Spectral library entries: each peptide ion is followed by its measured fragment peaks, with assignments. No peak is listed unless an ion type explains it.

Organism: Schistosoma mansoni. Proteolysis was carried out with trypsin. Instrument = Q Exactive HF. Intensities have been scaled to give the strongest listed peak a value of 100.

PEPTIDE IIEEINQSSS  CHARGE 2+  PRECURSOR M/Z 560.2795
* 84.045: 9 (immonium E-H2O)
* 86.097: 100 (immonium L/I)
* 88.039: 2 (y1-H2O)
* 101.071: 6 (immonium Q)
* 102.055: 2 (immonium E)
* 106.050: 11 (y1)
* 175.071: 14 (y2-H2O)
* 193.082: 9 (y2)
* 198.087: 2 (internal QS-H2O)
* 199.180: 45 (a2)
* 215.138: 4 (internal IE-CO)
* 216.098: 2 (internal QS)
* 225.123: 2 (internal IE-H2O)
* 227.175: 18 (b2)
* 228.134: 4 (internal IN)
* 243.108: 13 (internal NQ)
* 243.134: 6 (internal IE)
* 259.092: 10 (internal EE)
* 312.130: 5 (internal NQS-H2O)
* 330.140: 2 (internal NQS)
* 354.165: 3 (internal IEE-H2O)
* 356.193: 3 (internal INQ)
* 356.218: 7 (b3)
* 372.176: 15 (internal IEE)
* 457.265: 5 (a4)
* 485.261: 26 (b4)
* 570.351: 3 (a5)
* 598.345: 2 (b5)
* 822.441: 2 (b7-H2O)
* 1006.462: 7 (y9)
Conf.: 99%

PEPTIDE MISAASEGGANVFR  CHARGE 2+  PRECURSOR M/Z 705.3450
* 104.053: 14 (immonium M)
* 120.081: 18 (immonium F)
* 158.092: 4 (y1-NH3)
* 159.076: 8 (internal SA)
* 175.118: 19 (y1)
* 183.113: 3 (internal IS-H2O)
* 201.124: 4 (internal IS)
* 217.136: 58 (a2)
* 230.113: 6 (internal SAA)
* 245.131: 10 (b2)
* 314.152: 6 (b3-H2O)
* 322.187: 12 (y2)
* 332.164: 6 (b3)
* 385.191: 4 (b4-H2O)
* 421.257: 3 (y3)
* 663.356: 6 (y6)
* 720.377: 67 (y7)
* 849.421: 30 (y8)
* 936.450: 76 (y9)
* 1007.490: 42 (y10)
* 1078.526: 21 (y11)
* 1165.556: 100 (y12)
Conf.: 99%

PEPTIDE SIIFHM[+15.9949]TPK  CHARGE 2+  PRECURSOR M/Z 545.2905
* 84.081: 22 (immonium K-NH3)
* 86.097: 93 (immonium L/I)
* 110.072: 6 (immonium H)
* 120.081: 11 (immonium F)
* 130.086: 3 (y1-NH3)
* 147.113: 7 (y1)
* 173.128: 100 (a2)
* 183.113: 3 (b2-H2O)
* 201.123: 43 (b2)
* 244.166: 13 (y2)
* 285.135: 4 (internal FH)
* 314.206: 6 (b3)
* 345.213: 8 (y3)
* 386.149: 3 (internal HM[+15.9949]T)
* 398.220: 6 (internal IFH)
* 432.169: 4 (internal FHM[+15.9949])
* 492.250: 14 (y4)
* 565.307: 23 (y5-CH4SO)
* 629.309: 41 (y5)
* 712.378: 51 (y6-CH4SO)
* 776.376: 43 (y6)
* 825.460: 39 (y7-CH4SO)
* 889.458: 7 (y7)
Conf.: 99%